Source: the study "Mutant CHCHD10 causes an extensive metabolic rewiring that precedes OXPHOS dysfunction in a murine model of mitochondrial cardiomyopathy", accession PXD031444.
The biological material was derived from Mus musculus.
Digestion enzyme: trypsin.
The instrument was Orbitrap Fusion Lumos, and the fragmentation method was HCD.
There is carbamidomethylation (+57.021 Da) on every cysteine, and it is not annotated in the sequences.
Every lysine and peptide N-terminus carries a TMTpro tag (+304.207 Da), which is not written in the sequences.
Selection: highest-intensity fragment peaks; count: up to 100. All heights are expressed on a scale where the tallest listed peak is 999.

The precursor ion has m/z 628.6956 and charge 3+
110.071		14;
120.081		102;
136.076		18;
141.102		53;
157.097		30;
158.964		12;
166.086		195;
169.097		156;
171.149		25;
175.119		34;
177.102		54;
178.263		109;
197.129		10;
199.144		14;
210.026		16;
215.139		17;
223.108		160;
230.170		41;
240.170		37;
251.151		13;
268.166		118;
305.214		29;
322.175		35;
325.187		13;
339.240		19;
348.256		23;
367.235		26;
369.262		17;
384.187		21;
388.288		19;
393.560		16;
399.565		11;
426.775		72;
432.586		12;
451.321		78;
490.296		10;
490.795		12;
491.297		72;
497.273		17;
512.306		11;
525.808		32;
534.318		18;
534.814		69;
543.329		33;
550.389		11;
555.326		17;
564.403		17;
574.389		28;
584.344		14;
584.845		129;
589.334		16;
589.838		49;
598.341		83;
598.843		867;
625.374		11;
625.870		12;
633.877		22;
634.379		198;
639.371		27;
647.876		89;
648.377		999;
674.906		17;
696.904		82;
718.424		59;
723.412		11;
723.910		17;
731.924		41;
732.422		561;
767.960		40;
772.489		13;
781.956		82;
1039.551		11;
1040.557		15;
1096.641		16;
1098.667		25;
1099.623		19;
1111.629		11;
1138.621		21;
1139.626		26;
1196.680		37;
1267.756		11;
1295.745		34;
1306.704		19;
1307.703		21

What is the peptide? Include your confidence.
#1 KDESQVPAVVGF	99%

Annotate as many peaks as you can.
120.081 is immonium F, 141.102 is internal PA-CO, 157.097 is internal VG, 166.086 is y1, 169.097 is internal PA, 171.149 is internal VV-CO, 197.129 is internal VP, 199.144 is internal VV, 223.108 is y2, 268.166 is internal VPA, 305.214 is whole tag, 322.175 is y3, 325.187 is internal QVP, 367.235 is internal VPAV, 369.262 is b1++, 426.775 is b2++, 491.297 is b3++, 525.808 is b4-H2O++, 534.814 is b4++, 589.334 is y6, 589.838 is b5-H2O++, 598.843 is b5++, 639.371 is b6-H2O++, 648.377 is b6++, 696.904 is b7++, 723.412 is b8-H2O++, 723.910 is b8-NH3++, 732.422 is b8++, 781.956 is b9++, 1196.680 is b5, 1267.756 is a6, 1295.745 is b6

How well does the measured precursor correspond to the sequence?
0.0 ppm, based on a calculated m/z of 628.6956.

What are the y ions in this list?
y1, y2, y3 and y6.